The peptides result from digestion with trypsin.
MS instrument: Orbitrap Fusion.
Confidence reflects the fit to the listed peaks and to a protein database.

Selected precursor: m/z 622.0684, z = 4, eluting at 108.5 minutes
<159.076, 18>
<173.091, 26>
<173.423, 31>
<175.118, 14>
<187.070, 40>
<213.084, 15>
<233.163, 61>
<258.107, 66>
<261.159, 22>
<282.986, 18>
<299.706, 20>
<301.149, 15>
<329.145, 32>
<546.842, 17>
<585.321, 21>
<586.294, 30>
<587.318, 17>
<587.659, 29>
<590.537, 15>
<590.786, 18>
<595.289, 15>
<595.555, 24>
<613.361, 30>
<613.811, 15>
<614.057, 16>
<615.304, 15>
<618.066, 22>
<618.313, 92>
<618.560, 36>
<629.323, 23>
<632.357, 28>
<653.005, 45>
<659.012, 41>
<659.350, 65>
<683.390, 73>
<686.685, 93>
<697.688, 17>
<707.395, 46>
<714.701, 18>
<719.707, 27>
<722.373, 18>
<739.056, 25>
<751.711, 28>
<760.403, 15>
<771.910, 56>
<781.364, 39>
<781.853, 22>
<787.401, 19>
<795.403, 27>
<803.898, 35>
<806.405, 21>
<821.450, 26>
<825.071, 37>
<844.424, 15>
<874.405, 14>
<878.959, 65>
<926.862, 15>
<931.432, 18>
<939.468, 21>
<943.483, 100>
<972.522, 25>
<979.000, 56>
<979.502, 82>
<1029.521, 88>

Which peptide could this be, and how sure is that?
{"ADAAVTAEDVEAELKKVQEQNAR": "firm, 99%"}

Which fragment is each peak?
159.076: a2, 175.118: y1, 187.070: b2, 258.107: b3, 301.149: a4, 329.145: b4, 629.323: y16+++, 653.005: y17+++, 686.685: y18+++, 707.395: y12++, 719.707: y19+++, 771.910: y13++, 821.450: y14++, 844.424: y7, 878.959: y15++, 943.483: y16++, 972.522: y8, 979.000: y17++, 979.502: y17++ isotope, 1029.521: y18++